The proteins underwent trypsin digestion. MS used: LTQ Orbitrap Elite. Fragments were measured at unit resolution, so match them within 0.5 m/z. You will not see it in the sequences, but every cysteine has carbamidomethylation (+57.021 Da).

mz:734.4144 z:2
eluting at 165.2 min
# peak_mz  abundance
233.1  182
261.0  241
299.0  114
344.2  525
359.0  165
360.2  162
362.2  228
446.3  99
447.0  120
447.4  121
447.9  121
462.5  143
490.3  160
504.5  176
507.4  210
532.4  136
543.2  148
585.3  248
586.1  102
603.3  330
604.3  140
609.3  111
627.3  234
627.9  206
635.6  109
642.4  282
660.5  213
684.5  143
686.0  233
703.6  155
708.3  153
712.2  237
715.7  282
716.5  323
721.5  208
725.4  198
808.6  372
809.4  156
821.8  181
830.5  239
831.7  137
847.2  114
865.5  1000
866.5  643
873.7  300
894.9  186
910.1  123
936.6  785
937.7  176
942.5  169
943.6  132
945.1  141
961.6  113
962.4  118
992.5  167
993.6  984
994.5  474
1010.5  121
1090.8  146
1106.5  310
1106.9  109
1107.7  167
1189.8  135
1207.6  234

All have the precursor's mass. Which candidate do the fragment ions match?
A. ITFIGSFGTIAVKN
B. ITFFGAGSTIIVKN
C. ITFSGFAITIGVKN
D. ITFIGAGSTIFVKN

D - ITFIGAGSTIFVKN. b and y ions matched to peaks: 9 for A, 8 for B, 7 for C and 16 for D.

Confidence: 0.99
Explained peaks: 865.5 [y8], 993.6 [y10], 936.6 [y9], 866.5 [y8 13C], 344.2 [b3-H2O], 994.5 [y10 13C], 808.6 [y7], 603.3 [b6], 1106.5 [y11], 642.4 [b7-H2O], 585.3 [b6-H2O], 261.0 [y2], 830.5 [b9-H2O], 1207.6 [b12], 362.2 [b3], 660.5 [b7], 507.4 [y4], 721.5 [y6], 725.4 [precursor-H2O^2], 937.7 [y9 13C], 504.5 [a5], 360.2 [y3], 490.3 [y4-NH3], 809.4 [y7 13C], 604.3 [b6 13C], 831.7 [b9-H2O 13C], 532.4 [b5], 1189.8 [b12-H2O], 447.4 [a4], 961.6 [b10], 586.1 [b6-H2O 13C]